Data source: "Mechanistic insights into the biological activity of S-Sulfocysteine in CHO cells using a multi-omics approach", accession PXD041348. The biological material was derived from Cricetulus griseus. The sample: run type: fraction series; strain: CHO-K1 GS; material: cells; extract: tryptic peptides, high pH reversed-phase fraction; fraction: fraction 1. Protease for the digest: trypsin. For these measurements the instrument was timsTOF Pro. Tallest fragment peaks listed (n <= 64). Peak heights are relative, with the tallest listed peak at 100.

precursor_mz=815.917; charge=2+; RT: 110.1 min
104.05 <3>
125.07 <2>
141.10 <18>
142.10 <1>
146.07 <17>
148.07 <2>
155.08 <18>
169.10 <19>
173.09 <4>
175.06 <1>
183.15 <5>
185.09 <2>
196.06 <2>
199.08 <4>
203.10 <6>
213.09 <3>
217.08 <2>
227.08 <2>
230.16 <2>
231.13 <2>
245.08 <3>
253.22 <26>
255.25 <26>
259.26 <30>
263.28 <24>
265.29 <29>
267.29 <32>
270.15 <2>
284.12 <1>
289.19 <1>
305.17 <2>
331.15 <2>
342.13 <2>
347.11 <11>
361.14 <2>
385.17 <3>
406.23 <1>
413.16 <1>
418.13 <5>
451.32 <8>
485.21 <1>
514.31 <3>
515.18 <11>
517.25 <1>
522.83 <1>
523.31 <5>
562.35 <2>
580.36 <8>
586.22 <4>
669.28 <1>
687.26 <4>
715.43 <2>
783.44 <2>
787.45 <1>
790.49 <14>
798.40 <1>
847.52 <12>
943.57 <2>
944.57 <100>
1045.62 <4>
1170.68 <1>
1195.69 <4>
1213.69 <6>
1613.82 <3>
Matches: {"[Acetyl]-MEDPATPGPLEK[TMTpro]": "secure"}
PTMs: acetylation on the N-terminus and a TMTpro tag on K12
Formula: C65[13C]7H116N14[15N]2O24S
Residues the ladder does not order: M1-D3, P9-L10
Labelled peaks: y6 at 944.57, internal-PA at 169.10, internal-PA-CO at 141.10, a1 at 146.07, y4 at 790.49, y5 at 847.52, b4 at 515.18, y2 at 580.36, y1 at 451.32, y9 at 1213.69, y7^2+ at 523.31, b3 at 418.13, internal-AT at 173.09, b5 at 586.22, y9-H2O at 1195.69, y7 at 1045.62, b6 at 687.26, internal-DP at 213.09, M immonium at 104.05, internal-ED at 245.08, internal-DPAT at 385.17, y7-H2O^2+ at 514.31, internal-ED-CO at 217.08, y2-H2O at 562.35, internal-DPA at 284.12, internal-EDPA at 413.16